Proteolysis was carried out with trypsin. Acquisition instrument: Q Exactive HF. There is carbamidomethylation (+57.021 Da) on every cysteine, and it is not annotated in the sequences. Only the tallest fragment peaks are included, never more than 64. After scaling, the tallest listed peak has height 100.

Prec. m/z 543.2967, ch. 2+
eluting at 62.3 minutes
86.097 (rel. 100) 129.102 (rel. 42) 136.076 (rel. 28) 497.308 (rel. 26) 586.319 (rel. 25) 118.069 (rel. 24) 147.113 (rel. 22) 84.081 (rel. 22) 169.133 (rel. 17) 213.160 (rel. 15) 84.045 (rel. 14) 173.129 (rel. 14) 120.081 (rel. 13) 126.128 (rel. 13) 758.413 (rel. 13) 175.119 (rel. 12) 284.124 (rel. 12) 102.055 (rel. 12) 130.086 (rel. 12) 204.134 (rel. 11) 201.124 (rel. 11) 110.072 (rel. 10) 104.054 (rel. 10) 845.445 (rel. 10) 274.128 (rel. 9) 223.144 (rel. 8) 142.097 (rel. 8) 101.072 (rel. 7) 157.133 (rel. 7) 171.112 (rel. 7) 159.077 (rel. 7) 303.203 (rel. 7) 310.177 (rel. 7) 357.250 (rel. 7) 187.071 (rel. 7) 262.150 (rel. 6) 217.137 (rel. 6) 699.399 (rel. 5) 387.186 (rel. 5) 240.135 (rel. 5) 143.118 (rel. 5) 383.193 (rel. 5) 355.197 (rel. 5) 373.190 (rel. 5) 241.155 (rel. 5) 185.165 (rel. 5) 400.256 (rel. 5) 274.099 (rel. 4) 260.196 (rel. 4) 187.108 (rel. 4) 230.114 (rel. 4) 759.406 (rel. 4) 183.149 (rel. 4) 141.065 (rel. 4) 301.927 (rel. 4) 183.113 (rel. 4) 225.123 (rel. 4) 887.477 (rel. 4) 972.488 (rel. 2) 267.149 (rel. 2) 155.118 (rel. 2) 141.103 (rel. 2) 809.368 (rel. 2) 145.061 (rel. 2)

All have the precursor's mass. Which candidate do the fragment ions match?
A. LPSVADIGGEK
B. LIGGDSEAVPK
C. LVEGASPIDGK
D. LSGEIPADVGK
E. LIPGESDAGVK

D; LSGEIPADVGK. Matched fragment ions of the b and y series: 2 for A, 3 for B, 4 for C, 8 for D and 3 for E.

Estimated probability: 99%
Fragment ions: 84.045 -> immonium E-H2O; 84.081 -> immonium K-NH3; 86.097 -> immonium L/I; 102.055 -> immonium E; 129.102 -> y(1)-H2O+; 130.086 -> y(1)-NH3+; 147.113 -> y(1)+; 173.129 -> a(2)+; 183.113 -> b(2)-H2O+; 187.108 -> y(2)-NH3+; 201.124 -> b(2)+; 204.134 -> y(2)+; 240.135 -> b(3)-H2O+; 284.124 -> internal-PAD; 303.203 -> y(3)+; 383.193 -> internal-PADV; 387.186 -> b(4)+; 586.319 -> y(6)+; 699.399 -> y(7)+; 972.488 -> y(10)+